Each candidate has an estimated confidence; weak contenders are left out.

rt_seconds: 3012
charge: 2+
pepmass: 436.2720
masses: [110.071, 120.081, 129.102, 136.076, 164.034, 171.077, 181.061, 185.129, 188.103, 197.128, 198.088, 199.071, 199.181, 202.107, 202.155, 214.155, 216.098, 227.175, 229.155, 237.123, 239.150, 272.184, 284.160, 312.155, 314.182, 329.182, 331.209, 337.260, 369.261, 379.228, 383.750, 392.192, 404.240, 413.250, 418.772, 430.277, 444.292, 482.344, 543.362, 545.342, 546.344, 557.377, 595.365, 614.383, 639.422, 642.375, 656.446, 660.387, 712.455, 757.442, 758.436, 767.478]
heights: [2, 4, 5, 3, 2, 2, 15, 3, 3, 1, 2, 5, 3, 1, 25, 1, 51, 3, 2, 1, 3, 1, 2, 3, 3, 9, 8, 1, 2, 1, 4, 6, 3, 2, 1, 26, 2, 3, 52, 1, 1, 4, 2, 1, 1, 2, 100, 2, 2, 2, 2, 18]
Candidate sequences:
1. SQLIVRGV - 0.98
Theoretical neutral mass: 870.5287 Da; Precursor mass error: +0.9 ppm; Share of listed intensity explained: 73%; Bond coverage: 4 of 7; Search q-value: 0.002; Source protein: Dol-P-Man:Man(7)GlcNAc(2)-PP-Dol alpha-1,6-mannosyltransferase (ALG12, Q9BV10); Organism: Homo sapiens; Precursor neutral mass: 870.529 Da; Order not fixed by the main ion series: S1-Q2, R6-V8
Assigned peaks: 188.103 a2, 198.088 b2-H2O, 199.071 b2-NH3, 199.181 int. LI-CO, 216.098 b2, 227.175 int. LI, 272.184 y5^2, 312.155 b3-NH3, 314.182 y3-NH3, 329.182 b3, 331.209 y3, 369.261 int. IVR, 413.250 y4-NH3, 430.277 y4, 482.344 int. LIVR, 543.362 y5, 639.422 y6-NH3, 656.446 y6, 767.478 y7-NH3

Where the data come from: The sample was prepared from Homo sapiens. Sample conditions: extract: HLA-I bound peptides (immunoprecipitation). There was no protease digestion in this experiment. The spectra come from Orbitrap Fusion Lumos, and fragmentation was by HCD.